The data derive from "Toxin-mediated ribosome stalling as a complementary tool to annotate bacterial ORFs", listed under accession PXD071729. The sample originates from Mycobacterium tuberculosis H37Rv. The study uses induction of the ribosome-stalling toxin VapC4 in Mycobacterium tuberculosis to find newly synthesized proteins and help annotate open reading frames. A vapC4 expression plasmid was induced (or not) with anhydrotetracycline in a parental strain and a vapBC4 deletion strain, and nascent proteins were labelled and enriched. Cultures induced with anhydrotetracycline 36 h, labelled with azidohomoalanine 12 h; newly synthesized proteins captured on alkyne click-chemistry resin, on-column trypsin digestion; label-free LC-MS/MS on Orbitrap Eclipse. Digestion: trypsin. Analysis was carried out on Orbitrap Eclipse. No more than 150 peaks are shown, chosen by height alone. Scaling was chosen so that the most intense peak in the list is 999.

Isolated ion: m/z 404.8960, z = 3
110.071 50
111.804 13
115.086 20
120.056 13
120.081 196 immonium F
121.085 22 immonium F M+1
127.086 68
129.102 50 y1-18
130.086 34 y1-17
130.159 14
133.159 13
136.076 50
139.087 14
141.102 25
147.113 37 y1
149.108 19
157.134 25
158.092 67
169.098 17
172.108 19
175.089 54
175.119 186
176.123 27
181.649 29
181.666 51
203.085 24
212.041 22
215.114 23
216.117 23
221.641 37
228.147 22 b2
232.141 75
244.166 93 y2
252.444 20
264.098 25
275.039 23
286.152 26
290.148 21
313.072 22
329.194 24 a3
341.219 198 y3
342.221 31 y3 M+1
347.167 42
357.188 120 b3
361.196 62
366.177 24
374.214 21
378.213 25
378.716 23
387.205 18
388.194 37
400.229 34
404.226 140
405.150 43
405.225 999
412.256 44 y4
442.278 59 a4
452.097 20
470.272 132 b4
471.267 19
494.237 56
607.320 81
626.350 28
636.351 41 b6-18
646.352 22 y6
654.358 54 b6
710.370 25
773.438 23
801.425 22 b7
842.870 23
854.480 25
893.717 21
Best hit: AREIPSFAPPK
Assignment confidence: confident, 99%
Modifications: none | Monoisotopic mass: 1211.6663 Da | Error: -0.1 ppm | Bonds covered: 9 of 10 | From protein: Probable succinate dehydrogenase [iron-sulfur subunit] (Succinic dehydrogenase) (Rv0247c, O53669) | Protein's organism: Mycobacterium tuberculosis | Observed mass: 1211.666 Da | Order not shown by the fragments: A1-R2